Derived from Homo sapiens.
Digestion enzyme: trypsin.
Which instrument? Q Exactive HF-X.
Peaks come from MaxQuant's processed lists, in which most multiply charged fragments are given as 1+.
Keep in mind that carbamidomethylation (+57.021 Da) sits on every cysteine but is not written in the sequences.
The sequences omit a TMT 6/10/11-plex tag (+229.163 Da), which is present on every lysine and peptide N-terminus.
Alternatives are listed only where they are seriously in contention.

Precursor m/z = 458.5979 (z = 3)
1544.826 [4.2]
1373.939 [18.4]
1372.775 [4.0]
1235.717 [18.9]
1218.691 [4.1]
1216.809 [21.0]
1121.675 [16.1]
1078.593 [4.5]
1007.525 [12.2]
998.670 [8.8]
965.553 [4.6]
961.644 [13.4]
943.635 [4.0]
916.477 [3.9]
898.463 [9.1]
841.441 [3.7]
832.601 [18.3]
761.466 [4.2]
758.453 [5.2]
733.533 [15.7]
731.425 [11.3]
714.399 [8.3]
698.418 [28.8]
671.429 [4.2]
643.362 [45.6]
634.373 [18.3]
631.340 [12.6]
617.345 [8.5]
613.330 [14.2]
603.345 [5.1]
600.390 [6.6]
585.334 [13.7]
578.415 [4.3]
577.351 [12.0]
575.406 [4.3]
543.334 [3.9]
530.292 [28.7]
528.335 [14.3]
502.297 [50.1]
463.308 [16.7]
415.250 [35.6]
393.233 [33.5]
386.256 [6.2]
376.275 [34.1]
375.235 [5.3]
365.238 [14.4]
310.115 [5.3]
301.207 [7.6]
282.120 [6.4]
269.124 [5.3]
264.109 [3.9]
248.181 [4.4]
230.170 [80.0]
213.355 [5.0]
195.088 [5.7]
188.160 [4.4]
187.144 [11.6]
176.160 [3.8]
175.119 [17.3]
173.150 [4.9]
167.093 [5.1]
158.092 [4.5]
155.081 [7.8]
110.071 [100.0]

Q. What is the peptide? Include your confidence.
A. ANLDPGNSK [firm]

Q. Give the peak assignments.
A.
376.275 y(1)
463.308 y(2)
577.351 y(3)
634.373 y(4)
731.425 y(5)
301.207 b(1)
415.250 b(2)
528.335 b(3)
643.362 b(4)
617.345 y(4)-NH3
714.399 y(5)-NH3
269.124 internal-PGN
230.170 whole tag